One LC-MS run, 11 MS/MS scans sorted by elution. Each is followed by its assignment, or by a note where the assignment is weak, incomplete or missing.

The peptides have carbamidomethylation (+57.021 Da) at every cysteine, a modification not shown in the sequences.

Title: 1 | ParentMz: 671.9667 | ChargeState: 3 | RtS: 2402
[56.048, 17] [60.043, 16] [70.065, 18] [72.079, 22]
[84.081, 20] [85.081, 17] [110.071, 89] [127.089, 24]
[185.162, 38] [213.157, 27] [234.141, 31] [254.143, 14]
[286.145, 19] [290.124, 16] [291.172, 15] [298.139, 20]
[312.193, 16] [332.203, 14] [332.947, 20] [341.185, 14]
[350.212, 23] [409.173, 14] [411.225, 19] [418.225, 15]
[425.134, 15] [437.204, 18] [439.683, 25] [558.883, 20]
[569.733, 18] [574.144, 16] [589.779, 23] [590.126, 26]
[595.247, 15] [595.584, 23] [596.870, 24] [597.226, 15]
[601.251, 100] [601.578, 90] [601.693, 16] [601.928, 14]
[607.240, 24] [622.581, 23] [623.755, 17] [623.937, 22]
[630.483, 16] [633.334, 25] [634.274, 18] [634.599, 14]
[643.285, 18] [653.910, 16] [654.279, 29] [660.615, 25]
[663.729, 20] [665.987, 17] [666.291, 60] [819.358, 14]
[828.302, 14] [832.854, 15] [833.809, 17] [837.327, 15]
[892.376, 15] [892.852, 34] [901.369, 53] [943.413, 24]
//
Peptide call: unidentified

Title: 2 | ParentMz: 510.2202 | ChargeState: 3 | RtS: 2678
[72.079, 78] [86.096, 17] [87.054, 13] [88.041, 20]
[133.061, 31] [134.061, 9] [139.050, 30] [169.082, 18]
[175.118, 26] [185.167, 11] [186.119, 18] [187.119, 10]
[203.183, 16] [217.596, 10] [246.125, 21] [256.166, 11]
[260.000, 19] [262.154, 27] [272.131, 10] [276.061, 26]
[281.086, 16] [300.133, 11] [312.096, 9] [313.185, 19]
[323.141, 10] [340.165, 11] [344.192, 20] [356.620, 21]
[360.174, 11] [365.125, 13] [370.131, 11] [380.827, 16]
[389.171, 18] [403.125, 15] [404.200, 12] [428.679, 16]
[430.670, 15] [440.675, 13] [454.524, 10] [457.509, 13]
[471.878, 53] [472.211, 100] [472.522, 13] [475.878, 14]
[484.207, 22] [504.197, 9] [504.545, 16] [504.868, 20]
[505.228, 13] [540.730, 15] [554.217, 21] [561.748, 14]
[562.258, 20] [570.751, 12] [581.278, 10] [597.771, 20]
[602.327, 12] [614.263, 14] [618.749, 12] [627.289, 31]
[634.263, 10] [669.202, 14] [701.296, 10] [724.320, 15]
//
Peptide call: DCLGGVVVEGENSR plus a potassium ion in place of a proton (+37.956 Da), site not determined (0.90)
Species: Haloferax mediterranei
Ion assignments:
| m/z | ion |
|---|---|
| 72.079 | Imm-V |
| 86.096 | Imm-L/I |
| 87.054 | Imm-N |
| 88.041 | a1 |
| 175.118 | y1 |
| 262.154 | y2 |
| 276.061 | b2 |
| 313.185 | int(GGVV) |
| 356.620 | y6-NH3++ |
| 365.125 | y6++ |
| 504.545 | precursor-NH3+++ |
| 505.228 | y4 |
| 561.748 | y11-H2O++ |
| 562.258 | y5 |
| 570.751 | y11++ |
| 627.289 | y12++ |

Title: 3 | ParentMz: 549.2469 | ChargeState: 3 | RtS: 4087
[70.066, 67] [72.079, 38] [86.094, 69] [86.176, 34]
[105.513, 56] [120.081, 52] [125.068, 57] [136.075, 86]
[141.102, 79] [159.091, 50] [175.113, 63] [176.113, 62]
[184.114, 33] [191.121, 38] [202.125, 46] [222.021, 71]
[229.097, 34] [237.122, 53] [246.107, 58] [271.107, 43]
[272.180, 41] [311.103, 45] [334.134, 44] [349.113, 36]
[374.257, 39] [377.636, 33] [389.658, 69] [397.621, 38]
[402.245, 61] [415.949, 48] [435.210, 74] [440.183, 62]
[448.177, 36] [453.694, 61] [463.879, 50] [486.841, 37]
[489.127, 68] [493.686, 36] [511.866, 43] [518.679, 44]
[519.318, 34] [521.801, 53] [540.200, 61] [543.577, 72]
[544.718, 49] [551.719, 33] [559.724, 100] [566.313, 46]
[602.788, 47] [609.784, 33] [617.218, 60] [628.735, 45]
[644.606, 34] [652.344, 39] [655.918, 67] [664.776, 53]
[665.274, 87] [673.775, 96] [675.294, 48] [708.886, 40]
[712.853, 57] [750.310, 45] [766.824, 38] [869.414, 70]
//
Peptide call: unknown

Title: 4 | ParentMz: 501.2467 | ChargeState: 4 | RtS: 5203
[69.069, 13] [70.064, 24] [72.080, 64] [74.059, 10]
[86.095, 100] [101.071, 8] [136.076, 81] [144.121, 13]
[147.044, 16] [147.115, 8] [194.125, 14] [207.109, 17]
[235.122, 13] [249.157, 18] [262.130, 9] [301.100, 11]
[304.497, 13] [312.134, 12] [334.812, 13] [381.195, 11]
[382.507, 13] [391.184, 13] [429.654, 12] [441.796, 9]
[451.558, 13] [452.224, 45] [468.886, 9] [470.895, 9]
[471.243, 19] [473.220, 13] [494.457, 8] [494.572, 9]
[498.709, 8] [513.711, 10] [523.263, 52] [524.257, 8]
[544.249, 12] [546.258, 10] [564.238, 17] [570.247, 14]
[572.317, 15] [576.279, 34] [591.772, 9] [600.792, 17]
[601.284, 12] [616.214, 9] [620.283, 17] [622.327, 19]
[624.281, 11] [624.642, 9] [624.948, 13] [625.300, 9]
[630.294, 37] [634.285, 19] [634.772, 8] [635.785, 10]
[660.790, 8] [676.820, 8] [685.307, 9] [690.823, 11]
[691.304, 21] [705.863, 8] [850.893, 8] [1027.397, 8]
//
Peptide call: IYAEDPLLADQLVANYR + a calcium ion in place of two protons (+37.947 Da) (site open) (0.40); or something unlisted (0.60)
Ion assignments:
| m/z | ion |
|---|---|
| 70.064 | Imm-P |
| 72.080 | Imm-V |
| 86.095 | Imm-L/I |
| 101.071 | Imm-Q |
| 136.076 | Imm-Y |
| 249.157 | a2 |
| 262.130 | y4++ |
| 452.224 | y3 |
| 523.263 | y4 |
| 544.249 | y9++ |
| 591.772 | y10-H2O++ |
| 600.792 | y10++ |
| 622.327 | y5 |
| 705.863 | y12++ |

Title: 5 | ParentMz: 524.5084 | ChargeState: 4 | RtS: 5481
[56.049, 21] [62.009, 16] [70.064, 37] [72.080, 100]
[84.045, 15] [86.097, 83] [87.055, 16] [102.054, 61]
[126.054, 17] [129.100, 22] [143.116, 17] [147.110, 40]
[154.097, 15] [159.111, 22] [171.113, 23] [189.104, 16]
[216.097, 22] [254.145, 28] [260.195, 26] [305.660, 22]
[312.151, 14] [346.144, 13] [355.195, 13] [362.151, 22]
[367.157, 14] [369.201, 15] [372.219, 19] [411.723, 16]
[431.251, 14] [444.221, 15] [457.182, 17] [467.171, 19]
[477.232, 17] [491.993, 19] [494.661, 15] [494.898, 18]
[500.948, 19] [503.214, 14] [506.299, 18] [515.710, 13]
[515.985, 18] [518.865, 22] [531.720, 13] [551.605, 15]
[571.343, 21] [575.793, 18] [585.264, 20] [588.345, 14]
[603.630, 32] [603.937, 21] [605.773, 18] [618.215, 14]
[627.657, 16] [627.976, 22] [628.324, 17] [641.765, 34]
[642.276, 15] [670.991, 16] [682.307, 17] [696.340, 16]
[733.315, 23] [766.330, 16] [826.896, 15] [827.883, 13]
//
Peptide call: not identified

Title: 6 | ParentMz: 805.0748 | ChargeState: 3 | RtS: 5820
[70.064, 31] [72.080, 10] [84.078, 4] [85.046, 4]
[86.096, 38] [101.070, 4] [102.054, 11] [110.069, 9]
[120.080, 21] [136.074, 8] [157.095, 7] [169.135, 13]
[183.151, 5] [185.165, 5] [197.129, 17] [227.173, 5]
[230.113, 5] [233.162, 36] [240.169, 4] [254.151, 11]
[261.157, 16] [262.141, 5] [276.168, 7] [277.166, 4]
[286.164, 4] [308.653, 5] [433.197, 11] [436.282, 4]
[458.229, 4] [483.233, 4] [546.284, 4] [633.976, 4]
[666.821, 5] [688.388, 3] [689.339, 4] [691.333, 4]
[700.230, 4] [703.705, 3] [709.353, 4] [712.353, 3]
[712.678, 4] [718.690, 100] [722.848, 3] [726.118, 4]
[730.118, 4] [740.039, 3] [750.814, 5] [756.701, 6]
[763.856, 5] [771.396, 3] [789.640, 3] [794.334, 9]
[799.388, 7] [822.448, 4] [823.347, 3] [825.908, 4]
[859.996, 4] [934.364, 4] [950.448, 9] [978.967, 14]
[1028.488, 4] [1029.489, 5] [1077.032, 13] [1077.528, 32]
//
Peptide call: FLPVGPIYPDNDQLIYIGNDK with a sodium ion in place of a proton (+21.982 Da); the site is not settled (0.90)
Species: Haloferax mediterranei
Ion assignments:
| m/z | ion |
|---|---|
| 70.064 | Imm-P |
| 72.080 | Imm-V |
| 86.096 | Imm-L/I |
| 101.070 | Imm-Q |
| 120.080 | Imm-F |
| 136.074 | Imm-Y |
| 157.095 | int(VG) |
| 197.129 | int(PV) |
| 227.173 | int(LI) |
| 233.162 | a2 |
| 254.151 | int(PVG) |
| 261.157 | b2 |
| 262.141 | y2 |
| 433.197 | y4 |
| 546.284 | y5 |
| 691.333 | y6-H2O |
| 709.353 | y6 |
| 763.856 | y13++ |
| 799.388 | precursor-NH3+++ |
| 822.448 | y7 |
| 950.448 | y16++ |
| 978.967 | y17++ |
| 1028.488 | y18++ |
| 1077.032 | y19++ |
| 1077.528 | y19++ M+1 |

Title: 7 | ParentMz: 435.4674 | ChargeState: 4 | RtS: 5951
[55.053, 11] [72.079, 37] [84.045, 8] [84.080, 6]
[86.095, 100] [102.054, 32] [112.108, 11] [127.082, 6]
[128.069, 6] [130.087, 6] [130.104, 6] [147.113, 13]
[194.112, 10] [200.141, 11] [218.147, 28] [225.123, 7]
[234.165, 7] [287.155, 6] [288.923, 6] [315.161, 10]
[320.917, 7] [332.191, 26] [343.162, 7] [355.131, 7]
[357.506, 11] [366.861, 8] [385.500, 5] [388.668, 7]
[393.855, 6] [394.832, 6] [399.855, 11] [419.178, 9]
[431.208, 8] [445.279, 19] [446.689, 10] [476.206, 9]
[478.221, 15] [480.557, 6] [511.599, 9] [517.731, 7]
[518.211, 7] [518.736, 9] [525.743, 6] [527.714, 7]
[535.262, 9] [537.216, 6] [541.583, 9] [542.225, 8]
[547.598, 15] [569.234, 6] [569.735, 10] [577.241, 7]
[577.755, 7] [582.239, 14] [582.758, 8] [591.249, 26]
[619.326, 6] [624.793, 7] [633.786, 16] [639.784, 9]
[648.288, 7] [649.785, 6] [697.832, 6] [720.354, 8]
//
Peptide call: VAELEELETELLNAK plus a calcium ion in place of two protons (+37.947 Da), site not determined (0.40); or something unlisted (0.60)
Ion assignments:
| m/z | ion |
|---|---|
| 72.079 | Imm-V |
| 84.045 | Imm-E-H2O |
| 84.080 | Imm-K-NH3 |
| 86.095 | Imm-L/I |
| 102.054 | Imm-E |
| 130.087 | y1-NH3 |
| 147.113 | y1 |
| 200.141 | y2-H2O |
| 218.147 | y2 |
| 315.161 | y3-NH3 |
| 332.191 | y3 |
| 431.208 | precursor-NH3++++ |
| 445.279 | y4 |
| 478.221 | y8++ |
| 720.354 | y12++ |

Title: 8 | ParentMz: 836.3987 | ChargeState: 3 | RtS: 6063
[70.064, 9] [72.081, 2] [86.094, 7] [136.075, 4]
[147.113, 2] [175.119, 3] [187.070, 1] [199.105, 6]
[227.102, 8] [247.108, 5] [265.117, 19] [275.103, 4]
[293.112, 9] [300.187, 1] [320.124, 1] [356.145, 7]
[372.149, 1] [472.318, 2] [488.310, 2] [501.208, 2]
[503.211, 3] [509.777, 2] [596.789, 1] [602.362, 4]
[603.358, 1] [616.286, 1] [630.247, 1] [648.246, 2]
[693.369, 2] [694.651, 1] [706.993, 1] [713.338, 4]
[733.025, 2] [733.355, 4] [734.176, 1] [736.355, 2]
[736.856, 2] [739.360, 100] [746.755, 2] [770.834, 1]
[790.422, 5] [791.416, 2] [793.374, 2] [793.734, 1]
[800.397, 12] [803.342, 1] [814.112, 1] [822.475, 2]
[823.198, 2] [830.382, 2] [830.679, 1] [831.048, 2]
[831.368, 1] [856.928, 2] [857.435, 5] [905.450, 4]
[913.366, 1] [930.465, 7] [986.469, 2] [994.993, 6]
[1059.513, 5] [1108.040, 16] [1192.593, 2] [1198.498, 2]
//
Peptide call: no confident match

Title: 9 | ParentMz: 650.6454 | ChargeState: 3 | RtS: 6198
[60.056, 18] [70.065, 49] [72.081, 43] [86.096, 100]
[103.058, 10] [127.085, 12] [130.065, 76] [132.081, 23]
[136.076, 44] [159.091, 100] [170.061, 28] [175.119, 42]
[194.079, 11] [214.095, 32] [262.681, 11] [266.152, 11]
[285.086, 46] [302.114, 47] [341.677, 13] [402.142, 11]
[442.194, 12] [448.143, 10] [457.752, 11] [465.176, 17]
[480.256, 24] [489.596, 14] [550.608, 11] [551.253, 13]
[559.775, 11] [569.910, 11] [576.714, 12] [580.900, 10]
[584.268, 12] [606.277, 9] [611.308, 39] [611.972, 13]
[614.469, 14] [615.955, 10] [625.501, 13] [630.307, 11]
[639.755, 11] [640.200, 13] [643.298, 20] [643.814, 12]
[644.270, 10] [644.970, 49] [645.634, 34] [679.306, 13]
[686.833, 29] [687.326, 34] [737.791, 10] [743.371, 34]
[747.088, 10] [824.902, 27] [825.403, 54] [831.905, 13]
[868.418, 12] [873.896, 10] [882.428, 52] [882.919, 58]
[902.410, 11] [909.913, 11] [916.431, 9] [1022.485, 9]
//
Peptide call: WDYISAGLLNEWAYAR + a sodium ion in place of a proton (+21.982 Da) (site open) (0.40); or something unlisted (0.60)
Ion assignments:
| m/z | ion |
|---|---|
| 86.096 | Imm-L/I |
| 136.076 | Imm-Y |
| 159.091 | Imm-W |
| 175.119 | y1 |
| 302.114 | b2 |
| 465.176 | b3 |
| 480.256 | y4 |
| 644.970 | precursor-NH3+++ |
| 686.833 | y12++ |
| 743.371 | y13++ |
| 824.902 | y14++ |
| 873.896 | y15-NH3++ |
| 882.428 | y15++ |

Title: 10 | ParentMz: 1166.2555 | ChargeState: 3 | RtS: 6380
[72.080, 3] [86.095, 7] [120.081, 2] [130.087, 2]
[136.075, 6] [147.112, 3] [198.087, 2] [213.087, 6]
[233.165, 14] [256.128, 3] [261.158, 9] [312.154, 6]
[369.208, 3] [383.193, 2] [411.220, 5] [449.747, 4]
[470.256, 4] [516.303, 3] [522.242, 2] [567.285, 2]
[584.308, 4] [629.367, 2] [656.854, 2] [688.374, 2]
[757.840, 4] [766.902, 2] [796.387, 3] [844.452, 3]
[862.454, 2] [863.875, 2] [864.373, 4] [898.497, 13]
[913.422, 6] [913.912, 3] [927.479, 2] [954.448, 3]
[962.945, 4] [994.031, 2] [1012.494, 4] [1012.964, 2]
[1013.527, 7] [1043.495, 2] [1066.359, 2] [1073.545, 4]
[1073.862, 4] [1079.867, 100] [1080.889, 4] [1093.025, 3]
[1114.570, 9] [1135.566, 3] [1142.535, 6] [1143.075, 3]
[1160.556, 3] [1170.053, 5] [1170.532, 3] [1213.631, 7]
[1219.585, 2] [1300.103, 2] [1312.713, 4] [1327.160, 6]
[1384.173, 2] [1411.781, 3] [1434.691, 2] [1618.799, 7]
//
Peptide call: FIPGTLTNPDYAGYIEPDVVVVTDPIGDAQAVK, carrying a sodium ion in place of a proton (+21.982 Da) at an undetermined site (0.40); or something unlisted (0.60)
Ion assignments:
| m/z | ion |
|---|---|
| 72.080 | Imm-V |
| 86.095 | Imm-L/I |
| 120.081 | Imm-F |
| 130.087 | y1-NH3 |
| 136.075 | Imm-Y |
| 147.112 | y1 |
| 233.165 | a2 |
| 256.128 | int(PGT) |
| 261.158 | b2 |
| 312.154 | int(PDV) |
| 383.193 | int(DPIG) |
| 411.220 | int(PDVV) |
| 449.747 | y9++ |
| 629.367 | b6 |
| 656.854 | y13++ |
| 688.374 | y7 |
| 844.452 | b8 |
| 898.497 | y9 |
| 994.031 | y19++ |
| 1013.527 | y10 |
| 1114.570 | y11 |
| 1160.556 | precursor-NH3+++ |
| 1213.631 | y12 |
| 1219.585 | b11 |
| 1312.713 | y13 |
| 1327.160 | y25++ |
| 1384.173 | y26++ |
| 1411.781 | y14 |
| 1434.691 | y27++ |
| 1618.799 | y31++ |

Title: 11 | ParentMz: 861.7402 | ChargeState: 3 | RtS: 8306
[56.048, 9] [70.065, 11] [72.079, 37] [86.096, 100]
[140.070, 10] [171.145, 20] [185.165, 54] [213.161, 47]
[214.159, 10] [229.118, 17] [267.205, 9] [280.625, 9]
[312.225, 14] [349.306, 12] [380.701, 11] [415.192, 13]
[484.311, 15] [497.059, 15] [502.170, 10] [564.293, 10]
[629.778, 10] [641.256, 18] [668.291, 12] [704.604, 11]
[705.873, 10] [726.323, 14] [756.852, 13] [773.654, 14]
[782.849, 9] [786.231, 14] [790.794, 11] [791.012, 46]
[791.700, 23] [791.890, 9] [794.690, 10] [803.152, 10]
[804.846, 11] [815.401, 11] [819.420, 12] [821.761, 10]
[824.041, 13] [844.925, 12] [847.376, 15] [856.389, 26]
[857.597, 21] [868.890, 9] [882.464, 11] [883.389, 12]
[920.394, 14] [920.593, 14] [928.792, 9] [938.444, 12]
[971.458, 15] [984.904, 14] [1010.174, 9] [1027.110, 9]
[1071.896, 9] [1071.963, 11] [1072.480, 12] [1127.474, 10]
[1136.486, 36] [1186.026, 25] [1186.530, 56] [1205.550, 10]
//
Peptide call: no confident match

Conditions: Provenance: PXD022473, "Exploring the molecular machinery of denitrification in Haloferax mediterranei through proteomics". The biological material was derived from Haloferax mediterranei ATCC 33500. Recorded for this sample: strain: R-4 (ATCC 33500); material: membrane fraction (detergent micelles); genotype: wild type; treatment: anaerobic with 50 mM nitrate (denitrifying); time: 6 days anaerobic incubation; medium: 20% salt water with 0.5% yeast extract; extract: Triton X-100 solubilised membrane proteins; method: reversed-phase peptide LC, positive ESI QTOF, Auto MS/MS. Cleavage enzyme: trypsin. Fragmentation = CID.